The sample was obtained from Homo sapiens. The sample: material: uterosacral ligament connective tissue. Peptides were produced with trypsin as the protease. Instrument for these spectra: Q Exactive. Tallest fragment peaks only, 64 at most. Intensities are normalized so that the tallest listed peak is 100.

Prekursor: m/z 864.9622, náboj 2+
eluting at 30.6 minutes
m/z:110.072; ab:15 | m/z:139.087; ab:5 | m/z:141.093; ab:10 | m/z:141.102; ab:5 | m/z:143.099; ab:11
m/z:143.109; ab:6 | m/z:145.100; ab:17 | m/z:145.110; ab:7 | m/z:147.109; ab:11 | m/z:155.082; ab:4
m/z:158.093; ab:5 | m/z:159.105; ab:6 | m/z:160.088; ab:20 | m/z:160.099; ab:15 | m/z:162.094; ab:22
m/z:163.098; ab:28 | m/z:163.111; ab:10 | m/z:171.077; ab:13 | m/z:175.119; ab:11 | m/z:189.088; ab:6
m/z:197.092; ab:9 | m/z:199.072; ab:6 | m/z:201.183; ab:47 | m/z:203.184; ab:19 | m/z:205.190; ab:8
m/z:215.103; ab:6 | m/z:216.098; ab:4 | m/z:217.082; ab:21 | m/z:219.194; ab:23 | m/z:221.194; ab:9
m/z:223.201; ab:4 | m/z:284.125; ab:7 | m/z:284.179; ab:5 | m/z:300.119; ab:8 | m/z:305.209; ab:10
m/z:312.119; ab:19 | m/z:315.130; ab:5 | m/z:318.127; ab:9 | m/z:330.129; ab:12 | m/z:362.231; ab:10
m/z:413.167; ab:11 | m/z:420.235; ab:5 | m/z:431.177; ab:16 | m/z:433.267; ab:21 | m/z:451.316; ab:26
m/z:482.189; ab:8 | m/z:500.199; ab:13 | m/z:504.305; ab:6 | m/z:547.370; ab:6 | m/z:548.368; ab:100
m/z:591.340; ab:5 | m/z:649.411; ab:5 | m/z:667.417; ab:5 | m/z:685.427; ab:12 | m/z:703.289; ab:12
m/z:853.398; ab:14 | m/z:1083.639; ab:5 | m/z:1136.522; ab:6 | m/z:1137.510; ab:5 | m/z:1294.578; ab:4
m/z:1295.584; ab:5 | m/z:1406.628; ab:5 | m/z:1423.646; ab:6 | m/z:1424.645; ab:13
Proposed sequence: [Acetyl]-ATDTSQGELVHPK[iTRAQ8plex] (high, 90%)
Mods: acetylation on the N-terminus and an iTRAQ 8-plex tag on K13 | Monoisotopic mass: 1727.8997 Da | Precursor error: +5.9 ppm | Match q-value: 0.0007 | Organism: Homo sapiens | Neutral mass: 1727.910 Da | Order taken from the database: A1-T2, S5-Q6, E8-V10
Ion assignments:
m/z:110.072; ab:15; annotation:imm(H) | m/z:139.087; ab:5; annotation:none | m/z:141.093; ab:10; annotation:none | m/z:141.102; ab:5; annotation:none | m/z:143.099; ab:11; annotation:none
m/z:143.109; ab:6; annotation:none | m/z:145.100; ab:17; annotation:none | m/z:145.110; ab:7; annotation:none | m/z:147.109; ab:11; annotation:none | m/z:155.082; ab:4; annotation:none
m/z:158.093; ab:5; annotation:none | m/z:159.105; ab:6; annotation:none | m/z:160.088; ab:20; annotation:none | m/z:160.099; ab:15; annotation:none | m/z:162.094; ab:22; annotation:none
m/z:163.098; ab:28; annotation:none | m/z:163.111; ab:10; annotation:none | m/z:171.077; ab:13; annotation:none | m/z:175.119; ab:11; annotation:none | m/z:189.088; ab:6; annotation:none
m/z:197.092; ab:9; annotation:b(2)-H2O | m/z:199.072; ab:6; annotation:none | m/z:201.183; ab:47; annotation:none | m/z:203.184; ab:19; annotation:none | m/z:205.190; ab:8; annotation:none
m/z:215.103; ab:6; annotation:b(2) | m/z:216.098; ab:4; annotation:none | m/z:217.082; ab:21; annotation:none | m/z:219.194; ab:23; annotation:none | m/z:221.194; ab:9; annotation:none
m/z:223.201; ab:4; annotation:none | m/z:284.125; ab:7; annotation:none | m/z:284.179; ab:5; annotation:none | m/z:300.119; ab:8; annotation:int TDT-H2O | m/z:305.209; ab:10; annotation:whole tag
m/z:312.119; ab:19; annotation:b(3)-H2O | m/z:315.130; ab:5; annotation:int QGE | m/z:318.127; ab:9; annotation:int TDT | m/z:330.129; ab:12; annotation:b(3) | m/z:362.231; ab:10; annotation:none
m/z:413.167; ab:11; annotation:b(4)-H2O | m/z:420.235; ab:5; annotation:none | m/z:431.177; ab:16; annotation:b(4) | m/z:433.267; ab:21; annotation:none | m/z:451.316; ab:26; annotation:y(1)
m/z:482.189; ab:8; annotation:none | m/z:500.199; ab:13; annotation:b(5)-H2O | m/z:504.305; ab:6; annotation:none | m/z:547.370; ab:6; annotation:none | m/z:548.368; ab:100; annotation:y(2)
m/z:591.340; ab:5; annotation:none | m/z:649.411; ab:5; annotation:none | m/z:667.417; ab:5; annotation:y(3)-H2O | m/z:685.427; ab:12; annotation:y(3) | m/z:703.289; ab:12; annotation:b(7)
m/z:853.398; ab:14; annotation:none | m/z:1083.639; ab:5; annotation:y(7) | m/z:1136.522; ab:6; annotation:none | m/z:1137.510; ab:5; annotation:none | m/z:1294.578; ab:4; annotation:none
m/z:1295.584; ab:5; annotation:none | m/z:1406.628; ab:5; annotation:none | m/z:1423.646; ab:6; annotation:none | m/z:1424.645; ab:13; annotation:none